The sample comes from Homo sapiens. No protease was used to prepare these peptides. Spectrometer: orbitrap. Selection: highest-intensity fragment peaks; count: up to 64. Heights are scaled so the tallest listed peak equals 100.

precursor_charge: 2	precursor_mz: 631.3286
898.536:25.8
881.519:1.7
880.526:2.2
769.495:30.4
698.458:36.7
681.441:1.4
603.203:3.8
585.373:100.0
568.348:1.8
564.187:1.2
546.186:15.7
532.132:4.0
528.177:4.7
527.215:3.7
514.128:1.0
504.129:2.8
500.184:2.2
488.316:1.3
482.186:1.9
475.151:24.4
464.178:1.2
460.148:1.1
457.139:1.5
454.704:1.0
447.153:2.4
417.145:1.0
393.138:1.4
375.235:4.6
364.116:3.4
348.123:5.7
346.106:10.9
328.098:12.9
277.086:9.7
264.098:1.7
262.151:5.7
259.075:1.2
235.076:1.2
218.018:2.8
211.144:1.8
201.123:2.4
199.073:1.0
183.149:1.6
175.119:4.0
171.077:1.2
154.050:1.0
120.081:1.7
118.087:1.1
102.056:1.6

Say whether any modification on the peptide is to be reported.
Yes. To report: oxidation on M3.

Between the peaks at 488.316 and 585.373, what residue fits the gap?
Gap 97.057: proline (P), residue mass 97.053.

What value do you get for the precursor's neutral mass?
The value is 1260.643 Da, the product of (m/z − 1.00728) and 2.

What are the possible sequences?
1. ESM(+15.99)EALPILSR | 99%

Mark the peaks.
175.119 [y1], 262.151 [y2], 375.235 [y3], 488.316 [y4], 585.373 [y5], 698.458 [y6], 769.495 [y7], 898.536 [y8], 364.116 [b3], 568.348 [y5-NH3], 880.526 [y8-H2O], 881.519 [y8-NH3], 199.073 [b2-H2O], 346.106 [b3-H2O], 475.151 [b4-H2O], 546.186 [b5-H2O], 102.056 [a1], 183.149 [int. LP-CO], 201.123 [int. LS], 211.144 [int. LP], 235.076 [int. SM(+15.99)], 259.075 [int. M(+15.99)E-H2O], 277.086 [int. M(+15.99)E], 348.123 [int. M(+15.99)EA]

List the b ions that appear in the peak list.
b3.